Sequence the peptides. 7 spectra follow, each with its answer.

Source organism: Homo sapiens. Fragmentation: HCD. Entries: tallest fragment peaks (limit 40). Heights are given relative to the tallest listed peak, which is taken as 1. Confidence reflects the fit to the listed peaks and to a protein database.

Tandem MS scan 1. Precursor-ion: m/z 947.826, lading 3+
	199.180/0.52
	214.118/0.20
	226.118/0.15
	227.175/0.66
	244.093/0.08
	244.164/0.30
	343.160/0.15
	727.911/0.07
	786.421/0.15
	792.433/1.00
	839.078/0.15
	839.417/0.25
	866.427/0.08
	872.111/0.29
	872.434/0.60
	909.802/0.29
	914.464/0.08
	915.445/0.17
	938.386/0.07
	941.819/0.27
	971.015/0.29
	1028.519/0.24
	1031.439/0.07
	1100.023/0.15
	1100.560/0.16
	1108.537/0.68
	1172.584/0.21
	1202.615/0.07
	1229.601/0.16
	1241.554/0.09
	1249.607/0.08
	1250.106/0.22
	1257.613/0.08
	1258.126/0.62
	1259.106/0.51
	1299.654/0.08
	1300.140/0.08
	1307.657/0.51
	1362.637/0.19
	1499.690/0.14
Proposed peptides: {"ILVGNKC(cam)DLEDERVVGKEQGQNLAR with an M+1 precursor": "high, 90%"}
Mods: carbamidomethylation on C7 | Monoisotopic mass: 2839.4610 Da | Explained intensity: 66% | Cleavages seen: 12 of 24
Marked peaks: 199.180: a2 | 227.175: b2 | 727.911: y13²⁺ | 786.421: y7 | 792.433: y14²⁺ | 839.078: y22³⁺ | 839.417: y22³⁺+i | 909.802: y24³⁺ | 914.464: y16²⁺ | 941.819: precursor-NH3³⁺ | 971.015: y17²⁺ | 1028.519: y18²⁺ | 1100.023: y19-NH3²⁺ | 1108.537: y19²⁺ | 1172.584: y20²⁺ | 1229.601: y21²⁺ | 1249.607: y22-NH3²⁺ | 1250.106: y22-NH3²⁺+i | 1257.613: b11 | 1258.126: y22²⁺ | 1307.657: y23²⁺

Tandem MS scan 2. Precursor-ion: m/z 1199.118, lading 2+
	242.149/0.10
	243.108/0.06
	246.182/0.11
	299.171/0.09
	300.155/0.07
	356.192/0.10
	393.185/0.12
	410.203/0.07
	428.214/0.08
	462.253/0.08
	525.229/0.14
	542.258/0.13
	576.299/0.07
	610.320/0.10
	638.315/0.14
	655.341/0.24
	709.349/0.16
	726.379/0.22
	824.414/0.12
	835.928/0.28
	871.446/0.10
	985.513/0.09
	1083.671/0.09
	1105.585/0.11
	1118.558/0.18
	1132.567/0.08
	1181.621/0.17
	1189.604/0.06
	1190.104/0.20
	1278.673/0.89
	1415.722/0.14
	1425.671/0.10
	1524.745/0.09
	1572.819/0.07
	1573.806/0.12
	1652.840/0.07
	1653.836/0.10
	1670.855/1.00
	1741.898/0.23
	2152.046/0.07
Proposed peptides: {"ADLQNLAPGTHPPFITFNSEVK with an M+1 precursor": "high, 90%"}
Mods: none | Monoisotopic mass: 2395.2172 Da | Explained intensity: 90% | Cleavages seen: 14 of 21 | Protein match: Chloride intracellular channel protein 4 (CLIC4, Q9Y696) | Taxon: Homo sapiens
Marked peaks: 242.149: internal LQ | 243.108: internal QN | 246.182: y2 | 299.171: internal NLA | 300.155: b3 | 356.192: internal LQN | 393.185: internal PGTH | 410.203: b4-H2O | 428.214: b4 | 462.253: y4 | 525.229: b5-NH3 | 542.258: b5 | 576.299: y5 | 638.315: b6-NH3 | 655.341: b6 | 709.349: b7-NH3 | 726.379: b7 | 824.414: y7 | 835.928: y15²⁺ | 871.446: y16²⁺ | 1105.585: y20²⁺ | 1118.558: b11 | 1181.621: y10 | 1189.604: precursor-H2O²⁺ | 1190.104: precursor-NH3²⁺ | 1278.673: y11 | 1415.722: y12 | 1572.819: b15 | 1573.806: y14 | 1652.840: y15-H2O | 1653.836: y15-NH3 | 1670.855: y15 | 1741.898: y16

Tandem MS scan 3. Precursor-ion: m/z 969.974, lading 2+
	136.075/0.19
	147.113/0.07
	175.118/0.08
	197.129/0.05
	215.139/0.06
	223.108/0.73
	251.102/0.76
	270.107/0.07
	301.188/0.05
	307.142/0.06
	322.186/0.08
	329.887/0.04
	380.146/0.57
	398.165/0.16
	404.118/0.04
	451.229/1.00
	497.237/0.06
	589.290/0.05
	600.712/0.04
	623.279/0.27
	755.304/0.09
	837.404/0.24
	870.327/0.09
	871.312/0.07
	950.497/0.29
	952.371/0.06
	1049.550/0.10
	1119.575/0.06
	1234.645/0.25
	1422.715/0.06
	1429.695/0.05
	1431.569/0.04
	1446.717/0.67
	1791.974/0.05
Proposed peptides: {"SYELPDGQVITIGN(deam)ERF": "very high, 99%"}
Mods: deamidation on N14 | Monoisotopic mass: 1937.9371 Da | Explained intensity: 85% | Cleavages seen: 10 of 16
Marked peaks: 136.075: imm Y | 197.129: internal IT-H2O | 215.139: internal IT | 223.108: a2 | 251.102: b2 | 270.107: internal PDG | 322.186: y2 | 380.146: b3 | 398.165: internal PDGQ | 451.229: y3 | 497.237: internal PDGQV | 623.279: y5 | 837.404: y7 | 950.497: y8 | 1049.550: y9 | 1234.645: y11 | 1429.695: y13-NH3 | 1446.717: y13

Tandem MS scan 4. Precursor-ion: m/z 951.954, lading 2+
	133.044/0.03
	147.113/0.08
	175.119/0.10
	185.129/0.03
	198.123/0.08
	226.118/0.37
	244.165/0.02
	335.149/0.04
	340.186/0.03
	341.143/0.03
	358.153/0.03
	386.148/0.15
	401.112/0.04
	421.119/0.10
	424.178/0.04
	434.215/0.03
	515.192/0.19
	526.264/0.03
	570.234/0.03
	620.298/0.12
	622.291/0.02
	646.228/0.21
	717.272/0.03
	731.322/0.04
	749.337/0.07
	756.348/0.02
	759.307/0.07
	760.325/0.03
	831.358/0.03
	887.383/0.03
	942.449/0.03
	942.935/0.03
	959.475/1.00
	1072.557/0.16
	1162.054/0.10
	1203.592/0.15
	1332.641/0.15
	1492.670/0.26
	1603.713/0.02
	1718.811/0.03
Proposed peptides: {"IAPQC(cam)EMIPIEWVC(cam)R with an M+1 precursor": "high, 90%"}
Mods: carbamidomethylation on C5 and carbamidomethylation on C14 | Monoisotopic mass: 1900.8998 Da | Explained intensity: 84% | Cleavages seen: 11 of 14 | Protein match: Bifunctional phosphoribosylaminoimidazole carboxylase/phosphoribosylaminoimidazole succinocarboxamide synthetase (PAICS, P22234) | Taxon: Homo sapiens
Marked peaks: 133.044: imm C(cam) | 175.119: y1 | 185.129: b2 | 198.123: internal PQ-CO | 226.118: internal PQ | 335.149: y2 | 340.186: internal PIE | 386.148: internal PQC(cam) | 421.119: internal C(cam)EM | 434.215: y3 | 515.192: internal PQC(cam)E | 526.264: internal PIEW | 620.298: y4 | 646.228: internal PQC(cam)EM | 731.322: y5-H2O | 749.337: y5 | 942.449: precursor-H2O²⁺ | 942.935: precursor-NH3²⁺ | 959.475: y7 | 1072.557: y8 | 1203.592: y9 | 1332.641: y10 | 1492.670: y11 | 1603.713: y12-NH3

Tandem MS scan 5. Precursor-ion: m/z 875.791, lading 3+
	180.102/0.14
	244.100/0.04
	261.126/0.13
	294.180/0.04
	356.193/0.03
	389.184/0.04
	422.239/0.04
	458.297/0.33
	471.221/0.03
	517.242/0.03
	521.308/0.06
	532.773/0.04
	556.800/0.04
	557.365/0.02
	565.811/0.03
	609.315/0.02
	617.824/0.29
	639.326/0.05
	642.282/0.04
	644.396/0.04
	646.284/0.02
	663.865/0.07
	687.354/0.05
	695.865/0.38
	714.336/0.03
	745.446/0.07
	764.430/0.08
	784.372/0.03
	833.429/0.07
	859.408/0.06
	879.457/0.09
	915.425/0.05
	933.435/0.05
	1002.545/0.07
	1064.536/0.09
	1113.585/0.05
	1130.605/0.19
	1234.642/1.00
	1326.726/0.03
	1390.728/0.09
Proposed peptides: {"(ac)-GVKTENDHINLKVAGQDGSVVQFK": "high, 90%"}
Mods: acetylation on the N-terminus | Monoisotopic mass: 2624.3558 Da | Explained intensity: 44% | Cleavages seen: 7 of 23 | Protein match: Small ubiquitin-related modifier 3 (SUMO3, P55854) | Taxon: Homo sapiens
Marked peaks: 294.180: y2 | 356.193: internal VAGQ | 422.239: y3 | 521.308: y4 | 532.773: y10²⁺ | 609.315: y12-NH3²⁺ | 617.824: y12²⁺ | 764.430: y7 | 879.457: y8 | 1064.536: y10 | 1234.642: y12

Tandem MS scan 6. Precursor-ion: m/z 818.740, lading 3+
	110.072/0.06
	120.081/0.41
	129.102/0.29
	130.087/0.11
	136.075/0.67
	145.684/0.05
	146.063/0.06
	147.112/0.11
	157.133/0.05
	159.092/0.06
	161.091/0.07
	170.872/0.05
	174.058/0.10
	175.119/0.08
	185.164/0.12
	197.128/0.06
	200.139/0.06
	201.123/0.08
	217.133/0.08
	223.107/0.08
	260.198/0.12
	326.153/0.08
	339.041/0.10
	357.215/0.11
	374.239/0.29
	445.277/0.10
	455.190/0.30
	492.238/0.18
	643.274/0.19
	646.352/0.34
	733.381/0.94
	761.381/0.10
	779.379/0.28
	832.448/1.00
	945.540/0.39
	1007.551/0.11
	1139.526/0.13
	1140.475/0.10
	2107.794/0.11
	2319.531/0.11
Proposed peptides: {"TSPPMEPLNFGSSYIVSNSANLK with an M+1 precursor": "high, 90%"}
Mods: none | Monoisotopic mass: 2452.1944 Da | Explained intensity: 67% | Cleavages seen: 9 of 22 | Protein match: Caspase recruitment domain-containing protein 8 (CARD8, Q9Y2G2) | Taxon: Homo sapiens
Marked peaks: 120.081: imm F | 129.102: y1-H2O | 130.087: y1-NH3 | 136.075: imm Y | 147.112: y1 | 161.091: a2 | 260.198: y2 | 326.153: internal PPM | 357.215: y3-NH3 | 374.239: y3 | 445.277: y4 | 643.274: b6 | 646.352: y6 | 733.381: y7 | 832.448: y8 | 945.540: y9

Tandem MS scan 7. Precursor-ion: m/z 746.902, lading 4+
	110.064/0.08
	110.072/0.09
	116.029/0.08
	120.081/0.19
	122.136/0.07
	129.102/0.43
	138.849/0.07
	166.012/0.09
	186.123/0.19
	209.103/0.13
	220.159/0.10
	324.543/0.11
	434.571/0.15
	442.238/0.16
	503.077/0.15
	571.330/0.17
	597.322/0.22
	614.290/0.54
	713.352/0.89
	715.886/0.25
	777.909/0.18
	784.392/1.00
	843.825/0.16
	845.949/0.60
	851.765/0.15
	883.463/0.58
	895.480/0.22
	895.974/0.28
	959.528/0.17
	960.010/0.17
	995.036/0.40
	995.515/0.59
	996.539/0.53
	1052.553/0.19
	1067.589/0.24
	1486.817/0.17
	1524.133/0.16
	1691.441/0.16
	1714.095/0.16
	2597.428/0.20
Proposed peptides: {"KQC(cam)FLVLRQQQFNVQALVAVGDHASK": "high, 90%"}
Mods: carbamidomethylation on C3 | Monoisotopic mass: 2983.5814 Da | Explained intensity: 65% | Cleavages seen: 11 of 25 | Protein match: Aspartate--tRNA ligase, cytoplasmic (DARS1, P14868) | Taxon: Homo sapiens
Marked peaks: 110.072: imm H | 120.081: b2-H2O²⁺ | 129.102: y1-H2O | 209.103: b3²⁺ | 434.571: b10³⁺ | 442.238: y4 | 597.322: b14³⁺ | 614.290: y6 | 713.352: y7 | 784.392: y8 | 845.949: b13²⁺ | 883.463: y9 | 895.480: b14²⁺ | 895.974: b14²⁺+i | 959.528: b15²⁺ | 995.036: b16²⁺ | 996.539: y10 | 1067.589: y11